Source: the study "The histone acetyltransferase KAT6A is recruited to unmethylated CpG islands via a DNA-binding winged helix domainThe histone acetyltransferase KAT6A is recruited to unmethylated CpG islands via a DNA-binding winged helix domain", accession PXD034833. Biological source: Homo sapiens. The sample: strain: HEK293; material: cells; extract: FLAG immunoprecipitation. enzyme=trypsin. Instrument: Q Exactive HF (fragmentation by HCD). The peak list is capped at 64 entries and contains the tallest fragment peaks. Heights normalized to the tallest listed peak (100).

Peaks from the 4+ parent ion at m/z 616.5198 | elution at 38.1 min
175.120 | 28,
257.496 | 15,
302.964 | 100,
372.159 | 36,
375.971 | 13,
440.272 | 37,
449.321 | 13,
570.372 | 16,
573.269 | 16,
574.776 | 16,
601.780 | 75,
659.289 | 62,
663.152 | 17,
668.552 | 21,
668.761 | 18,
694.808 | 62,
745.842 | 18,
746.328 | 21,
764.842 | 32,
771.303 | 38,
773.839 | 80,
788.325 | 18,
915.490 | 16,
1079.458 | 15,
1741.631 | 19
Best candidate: EDDRSWQGTADGGMMDRDHKR
Confidence in the match: fairly confident, 90%
Modified residues: none | Chemical formula: C97H151N35O37S2 | Precursor mass error: +2.0 ppm | Explained intensity: 54% | Bonds covered: 7 of 20 | From protein: Scaffold attachment factor B1 (SAFB, Q15424) | Protein positions: 828-848 | Organism: Homo sapiens | Neutral mass: 2462.050 Da | Residues the ladder does not order: E1-Q7, G8-T9, G13-D18, H19-K20
Assignments: 175.120 (y(1)+), 440.272 (y(3)+), 573.269 (y(9)++), 601.780 (y(10)++), 659.289 (y(11)++), 694.808 (y(12)++), 773.839 (y(14)++), 764.842 (y(14)-H2O++), 771.303 (b(6)-H2O+)